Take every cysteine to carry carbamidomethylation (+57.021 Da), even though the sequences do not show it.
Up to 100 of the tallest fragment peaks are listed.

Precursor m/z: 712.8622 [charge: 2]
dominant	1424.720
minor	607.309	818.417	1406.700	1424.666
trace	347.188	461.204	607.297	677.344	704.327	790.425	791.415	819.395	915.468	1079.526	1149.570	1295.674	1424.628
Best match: ERFNSALPYAEK
How sure: 99%
Molecular formula: C64H97N17O20; Error: +0.2 ppm; Backbone bonds with an ion: 4 of 11; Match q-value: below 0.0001; Order taken from the database: R2-L7, Y9-A10, E11-K12
Assignments: 607.309 [y5] | 790.425 [a7] | 818.417 [b7] | 915.468 [b8] | 1149.570 [b10] | 1295.674 [y11] | 1424.720 [parent]

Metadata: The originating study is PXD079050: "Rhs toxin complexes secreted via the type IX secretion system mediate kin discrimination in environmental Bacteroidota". Taxonomy: Chryseobacterium nematophagum. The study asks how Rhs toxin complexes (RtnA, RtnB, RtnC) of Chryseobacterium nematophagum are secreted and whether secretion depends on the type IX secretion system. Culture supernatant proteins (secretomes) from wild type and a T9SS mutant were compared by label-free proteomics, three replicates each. Sample conditions: material: culture supernatant (secreted proteins); genotype: wild type; time: overnight culture; extract: TCA precipitation. For digestion, trypsin was used. Data were collected on timsTOF HT.